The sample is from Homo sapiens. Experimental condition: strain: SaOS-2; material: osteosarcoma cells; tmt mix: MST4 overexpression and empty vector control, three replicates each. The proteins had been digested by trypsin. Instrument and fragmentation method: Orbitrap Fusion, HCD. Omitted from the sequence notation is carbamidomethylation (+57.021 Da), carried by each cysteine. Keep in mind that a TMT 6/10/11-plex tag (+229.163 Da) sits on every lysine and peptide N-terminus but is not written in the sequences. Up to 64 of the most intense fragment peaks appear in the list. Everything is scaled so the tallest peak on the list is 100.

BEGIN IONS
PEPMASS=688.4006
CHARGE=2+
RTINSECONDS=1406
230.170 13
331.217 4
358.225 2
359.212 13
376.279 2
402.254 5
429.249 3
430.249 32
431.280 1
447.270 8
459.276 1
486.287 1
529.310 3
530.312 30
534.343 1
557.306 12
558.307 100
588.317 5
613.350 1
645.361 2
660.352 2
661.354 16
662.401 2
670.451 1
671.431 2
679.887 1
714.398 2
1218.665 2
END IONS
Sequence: QQLDQASK [0.90]
Modifications: only the fixed ones | Theoretical neutral mass: 1374.7873 Da | Error: -0.5 ppm | Bonds covered: 5 of 7 | Protein match: Microtubule cross-linking factor 2 (MTCL2, O94964) | Protein's organism: Homo sapiens | Observed mass: 1374.787 Da | Order not fixed by the main ion series: L3-D4, A6-S7
What each peak is: 376.279 = y_1, 534.343 = y_3, 662.401 = y_4, 358.225 = b_1, 486.287 = b_2, 714.398 = b_4, 679.887 = parent-NH3++, 230.170 = cleaved tag